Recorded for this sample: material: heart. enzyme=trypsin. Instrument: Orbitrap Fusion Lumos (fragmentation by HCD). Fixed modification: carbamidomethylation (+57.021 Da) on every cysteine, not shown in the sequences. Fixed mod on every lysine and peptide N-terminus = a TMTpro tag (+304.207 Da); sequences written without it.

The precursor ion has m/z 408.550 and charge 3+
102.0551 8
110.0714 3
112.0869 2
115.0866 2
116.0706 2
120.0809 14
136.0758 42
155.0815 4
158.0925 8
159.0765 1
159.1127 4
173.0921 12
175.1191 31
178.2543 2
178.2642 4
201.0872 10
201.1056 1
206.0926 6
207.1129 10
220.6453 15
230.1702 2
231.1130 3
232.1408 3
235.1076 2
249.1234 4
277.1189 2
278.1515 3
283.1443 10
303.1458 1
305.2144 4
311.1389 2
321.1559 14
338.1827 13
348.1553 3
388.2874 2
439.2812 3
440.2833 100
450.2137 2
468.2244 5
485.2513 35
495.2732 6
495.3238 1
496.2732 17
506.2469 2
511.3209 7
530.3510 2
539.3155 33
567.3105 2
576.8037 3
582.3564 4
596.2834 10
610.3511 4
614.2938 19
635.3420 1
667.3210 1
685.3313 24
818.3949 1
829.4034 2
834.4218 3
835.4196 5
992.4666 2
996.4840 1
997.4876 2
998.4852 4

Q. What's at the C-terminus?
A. R, that is, arginine.

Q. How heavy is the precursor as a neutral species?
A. With 1.00728 as the proton mass, (m/z − 1.00728) × 3 = 1222.628 Da.

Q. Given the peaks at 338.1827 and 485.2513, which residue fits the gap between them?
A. gap=147.0686; residue=phenylalanine (F); residue mass=147.0684

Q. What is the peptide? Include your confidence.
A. AYAEFYR (secure)

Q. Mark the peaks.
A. 175.12 (y1), 338.18 (y2), 485.25 (y3), 614.29 (y4), 685.33 (y5), 539.32 (b2), 610.35 (b3), 158.09 (y1-NH3), 321.16 (y2-NH3), 468.22 (y3-NH3), 596.28 (y4-H2O), 667.32 (y5-H2O), 511.32 (a2), 582.36 (a3), 173.09 (internal-AE-CO), 201.09 (internal-AE), 207.11 (internal-YA-CO), 235.11 (internal-YA), 249.12 (internal-EF-CO), 277.12 (internal-EF), 283.14 (internal-FY-CO), 311.14 (internal-FY), 348.16 (internal-AEF), 102.06 (immonium E), 112.09 (immonium R-NH3), 120.08 (immonium F), 136.08 (immonium Y), 305.21 (intact tag)

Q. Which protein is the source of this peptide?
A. Cytochrome c oxidase subunit 6C (Cox6c, Q9CPQ1), residues 49 to 55.

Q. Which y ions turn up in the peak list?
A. y1, y2, y3, y4 and y5.

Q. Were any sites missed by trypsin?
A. No site was missed.